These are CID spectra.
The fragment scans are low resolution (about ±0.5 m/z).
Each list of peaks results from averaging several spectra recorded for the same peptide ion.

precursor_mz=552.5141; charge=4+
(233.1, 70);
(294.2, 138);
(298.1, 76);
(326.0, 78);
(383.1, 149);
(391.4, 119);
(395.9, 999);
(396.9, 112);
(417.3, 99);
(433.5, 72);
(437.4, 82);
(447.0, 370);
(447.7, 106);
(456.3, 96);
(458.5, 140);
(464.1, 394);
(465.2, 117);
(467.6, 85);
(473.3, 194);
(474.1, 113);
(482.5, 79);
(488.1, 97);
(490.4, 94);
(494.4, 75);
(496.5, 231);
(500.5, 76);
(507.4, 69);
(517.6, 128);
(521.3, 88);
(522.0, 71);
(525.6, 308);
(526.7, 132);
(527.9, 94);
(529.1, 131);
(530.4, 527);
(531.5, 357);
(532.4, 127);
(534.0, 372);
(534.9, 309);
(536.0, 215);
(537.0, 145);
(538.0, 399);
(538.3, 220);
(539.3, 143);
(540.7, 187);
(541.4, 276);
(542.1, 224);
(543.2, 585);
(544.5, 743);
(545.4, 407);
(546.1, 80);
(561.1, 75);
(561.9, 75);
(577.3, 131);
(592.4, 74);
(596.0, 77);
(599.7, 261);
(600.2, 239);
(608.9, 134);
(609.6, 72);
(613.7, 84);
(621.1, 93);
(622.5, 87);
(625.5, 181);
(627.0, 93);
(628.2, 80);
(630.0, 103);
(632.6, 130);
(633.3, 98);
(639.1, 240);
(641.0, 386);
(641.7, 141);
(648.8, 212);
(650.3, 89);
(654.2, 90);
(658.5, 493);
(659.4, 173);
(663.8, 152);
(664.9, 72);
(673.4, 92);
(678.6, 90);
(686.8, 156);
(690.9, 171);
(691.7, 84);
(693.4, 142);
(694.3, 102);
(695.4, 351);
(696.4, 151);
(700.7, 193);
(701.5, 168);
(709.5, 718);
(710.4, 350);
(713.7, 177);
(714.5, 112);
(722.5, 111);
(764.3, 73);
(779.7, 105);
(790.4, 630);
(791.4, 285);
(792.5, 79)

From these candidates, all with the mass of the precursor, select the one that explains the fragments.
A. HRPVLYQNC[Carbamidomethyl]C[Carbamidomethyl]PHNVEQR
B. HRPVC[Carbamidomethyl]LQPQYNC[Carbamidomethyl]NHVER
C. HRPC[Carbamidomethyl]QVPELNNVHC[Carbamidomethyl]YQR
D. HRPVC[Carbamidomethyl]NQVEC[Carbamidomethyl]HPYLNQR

D - HRPVC[Carbamidomethyl]NQVEC[Carbamidomethyl]HPYLNQR. Match counts for b and y ions: 14 for A, 18 for B, 12 for C and 28 for D.

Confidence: 99%
Matched peaks: 294.2 [b2] | 395.9 [y6(2+)] | 417.3 [y3] | 447.0 [b7(2+)] | 490.4 [b4] | 496.5 [b8(2+)] | 530.4 [y4] | 544.5 [y8(2+)] | 608.9 [y9(2+)] | 641.0 [b10(2+)] | 650.3 [b5] | 658.5 [y10(2+)] | 693.4 [y5] | 709.5 [b11(2+)] | 722.5 [y11(2+)] | 764.3 [b6] | 790.4 [y6] | 791.4 [y6 M+1]